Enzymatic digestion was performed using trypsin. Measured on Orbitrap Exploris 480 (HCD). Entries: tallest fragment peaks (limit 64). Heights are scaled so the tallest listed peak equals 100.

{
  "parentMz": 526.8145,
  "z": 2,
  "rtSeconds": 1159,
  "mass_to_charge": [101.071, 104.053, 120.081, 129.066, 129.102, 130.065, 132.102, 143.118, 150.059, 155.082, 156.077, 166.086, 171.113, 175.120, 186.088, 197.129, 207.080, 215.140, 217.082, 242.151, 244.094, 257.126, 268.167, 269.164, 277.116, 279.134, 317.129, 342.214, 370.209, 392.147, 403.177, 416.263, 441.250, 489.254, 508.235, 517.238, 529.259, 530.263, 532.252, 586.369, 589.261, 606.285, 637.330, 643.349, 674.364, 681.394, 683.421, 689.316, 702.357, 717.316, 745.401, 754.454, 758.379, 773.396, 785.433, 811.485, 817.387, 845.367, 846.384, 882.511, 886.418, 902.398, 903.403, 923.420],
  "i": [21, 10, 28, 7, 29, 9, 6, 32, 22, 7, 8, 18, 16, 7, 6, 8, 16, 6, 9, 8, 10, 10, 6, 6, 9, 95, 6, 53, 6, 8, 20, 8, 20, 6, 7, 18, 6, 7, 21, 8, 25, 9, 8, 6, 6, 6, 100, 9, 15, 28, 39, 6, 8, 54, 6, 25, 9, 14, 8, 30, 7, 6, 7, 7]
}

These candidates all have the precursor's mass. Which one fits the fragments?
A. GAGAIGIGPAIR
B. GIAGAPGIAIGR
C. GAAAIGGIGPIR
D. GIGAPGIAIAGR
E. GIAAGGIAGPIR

B (GIAGAPGIAIGR).

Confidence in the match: 0.99
Labelled peaks:
  175.120 y1
  416.263 y4
  586.369 y6
  683.421 y7
  342.214 y7(2+)
  754.454 y8
  811.485 y9
  882.511 y10
  171.113 b2
  242.151 b3
  370.209 b5
  143.118 a2
  268.167 internal-PGI